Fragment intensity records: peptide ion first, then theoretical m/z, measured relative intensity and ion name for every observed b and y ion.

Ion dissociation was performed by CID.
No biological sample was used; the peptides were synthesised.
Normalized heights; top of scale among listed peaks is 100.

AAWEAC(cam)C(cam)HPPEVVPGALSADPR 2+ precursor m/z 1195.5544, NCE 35
mz=387.199 int=1 [y3+]
mz=458.203 int=1 [b4+]
mz=458.236 int=1 [y4+]
mz=529.241 int=4 [b5+]
mz=545.268 int=3 [y5+]
mz=654.351 int=1 [y13++]
mz=655.258 int=1 [b11++]
mz=658.352 int=3 [y6+]
mz=689.271 int=6 [b6+]
mz=729.389 int=2 [y7+]
mz=754.326 int=1 [b13++]
mz=771.407 int=2 [y15++]
mz=786.410 int=4 [y8+]
mz=831.364 int=2 [b15++]
mz=849.302 int=7 [b7+]
mz=851.422 int=2 [y16++]
mz=866.882 int=5 [b16++]
mz=883.463 int=43 [y9+]
mz=931.438 int=2 [y17++]
mz=966.940 int=17 [b18++]
mz=966.956 int=17 [y18++]
mz=982.532 int=13 [y10+]
mz=986.361 int=69 [b8+]
mz=1031.478 int=3 [y19++]
mz=1081.600 int=9 [y11+]
mz=1083.413 int=28 [b9+]
mz=1108.499 int=3 [b21++]
mz=1124.517 int=9 [y20++]
mz=1160.036 int=4 [y21++]
mz=1180.466 int=5 [b10+]
mz=1210.643 int=2 [y12+]
mz=1307.695 int=10 [y13+]
mz=1309.509 int=10 [b11+]
mz=1404.748 int=100 [y14+]
mz=1408.577 int=18 [b12+]
mz=1507.646 int=63 [b13+]
mz=1541.807 int=6 [y15+]
mz=1604.698 int=1 [b14+]
mz=1661.720 int=6 [b15+]
mz=1701.838 int=3 [y16+]
mz=1732.757 int=3 [b16+]
mz=1845.841 int=4 [b17+]
mz=1861.868 int=1 [y17+]
mz=1932.873 int=2 [b18+]
mz=1932.906 int=2 [y18+]

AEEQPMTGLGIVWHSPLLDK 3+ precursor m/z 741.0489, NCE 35
mz=262.140 int=1 [y2+]
mz=293.184 int=1 [y5++]
mz=330.130 int=2 [b3+]
mz=375.224 int=1 [y3+]
mz=405.229 int=1 [y7++]
mz=458.188 int=5 [b4+]
mz=488.308 int=1 [y4+]
mz=498.269 int=1 [y8++]
mz=547.803 int=2 [y9++]
mz=555.241 int=1 [b5+]
mz=585.361 int=1 [y5+]
mz=604.345 int=1 [y10++]
mz=632.856 int=2 [y11++]
mz=672.393 int=2 [y6+]
mz=686.281 int=1 [b6+]
mz=689.398 int=2 [y12++]
mz=717.909 int=7 [y13++]
mz=768.433 int=5 [y14++]
mz=775.377 int=1 [b14++]
mz=787.329 int=1 [b7+]
mz=809.452 int=1 [y7+]
mz=818.893 int=1 [b15++]
mz=833.953 int=3 [y15++]
mz=844.351 int=1 [b8+]
mz=867.419 int=1 [b16++]
mz=882.479 int=100 [y16++]
mz=923.961 int=1 [b17++]
mz=946.509 int=14 [y17++]
mz=957.435 int=1 [b9+]
mz=980.503 int=1 [b18++]
mz=995.531 int=1 [y8+]
mz=1011.030 int=31 [y18++]
mz=1014.456 int=1 [b10+]
mz=1038.017 int=1 [b19++]
mz=1075.551 int=1 [y19++]
mz=1094.599 int=1 [y9+]
mz=1127.540 int=1 [b11+]
mz=1207.683 int=1 [y10+]
mz=1226.609 int=1 [b12+]
mz=1264.705 int=1 [y11+]
mz=1377.789 int=1 [y12+]
mz=1412.688 int=1 [b13+]
mz=1434.810 int=1 [y13+]
mz=1666.899 int=1 [y15+]

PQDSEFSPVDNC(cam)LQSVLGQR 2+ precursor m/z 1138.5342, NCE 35
mz=341.146 int=7 [b3+]
mz=360.199 int=8 [y3+]
mz=428.178 int=7 [b4+]
mz=473.283 int=23 [y4+]
mz=557.220 int=14 [b5+]
mz=572.352 int=28 [y5+]
mz=645.317 int=9 [y11++]
mz=659.383 int=34 [y6+]
mz=704.289 int=20 [b6+]
mz=743.378 int=5 [y13++]
mz=787.442 int=31 [y7+]
mz=791.321 int=20 [b7+]
mz=860.428 int=3 [y15++]
mz=900.526 int=31 [y8+]
mz=968.465 int=20 [y17++]
mz=987.442 int=33 [b9+]
mz=1025.979 int=16 [y18++]
mz=1060.557 int=27 [y9+]
mz=1090.008 int=19 [y19++]
mz=1102.469 int=60 [b10+]
mz=1174.600 int=89 [y10+]
mz=1216.512 int=9 [b11+]
mz=1289.627 int=54 [y11+]
mz=1376.542 int=7 [b12+]
mz=1388.695 int=4 [y12+]
mz=1485.748 int=100 [y13+]
mz=1489.626 int=11 [b13+]
mz=1572.780 int=54 [y14+]
mz=1617.685 int=9 [b14+]
mz=1704.717 int=19 [b15+]
mz=1719.848 int=14 [y15+]
mz=1803.785 int=7 [b16+]
mz=1848.891 int=4 [y16+]
mz=1916.870 int=2 [b17+]
mz=1935.923 int=11 [y17+]
mz=1973.891 int=5 [b18+]

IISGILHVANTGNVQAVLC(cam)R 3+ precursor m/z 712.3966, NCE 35
mz=224.620 int=1 [y3++]
mz=227.175 int=4 [b2+]
mz=274.155 int=1 [y4++]
mz=314.207 int=4 [b3+]
mz=335.150 int=20 [y2+]
mz=367.732 int=2 [b7++]
mz=371.229 int=3 [b4+]
mz=373.703 int=5 [y6++]
mz=417.266 int=2 [b8++]
mz=423.237 int=10 [y7++]
mz=448.234 int=42 [y3+]
mz=480.258 int=6 [y8++]
mz=484.313 int=8 [b5+]
mz=508.769 int=6 [y9++]
mz=509.806 int=3 [b10++]
mz=547.302 int=33 [y4+]
mz=559.293 int=14 [y10++]
mz=560.330 int=6 [b11++]
mz=588.840 int=4 [b12++]
mz=597.397 int=5 [b6+]
mz=616.314 int=11 [y11++]
mz=618.339 int=54 [y5+]
mz=645.862 int=15 [b13++]
mz=651.833 int=7 [y12++]
mz=695.396 int=100 [b14++]
mz=701.367 int=27 [y13++]
mz=734.456 int=8 [b7+]
mz=746.398 int=71 [y6+]
mz=759.425 int=43 [b15++]
mz=769.896 int=3 [y14++]
mz=794.944 int=19 [b16++]
mz=826.438 int=17 [y15++]
mz=833.524 int=7 [b8+]
mz=844.478 int=32 [b17++]
mz=845.466 int=21 [y7+]
mz=882.981 int=9 [y16++]
mz=901.020 int=9 [b18++]
mz=904.561 int=20 [b9+]
mz=911.491 int=15 [y17++]
mz=955.007 int=77 [y18++]
mz=959.509 int=10 [y8+]
mz=981.035 int=9 [b19++]
mz=1011.549 int=7 [y19++]
mz=1016.531 int=7 [y9+]
mz=1018.604 int=17 [b10+]
mz=1117.578 int=3 [y10+]
mz=1119.652 int=5 [b11+]
mz=1176.674 int=5 [b12+]
mz=1231.621 int=1 [y11+]
mz=1290.716 int=6 [b13+]
mz=1302.658 int=1 [y12+]
mz=1389.785 int=5 [b14+]
mz=1517.844 int=1 [b15+]
mz=1588.881 int=1 [b16+]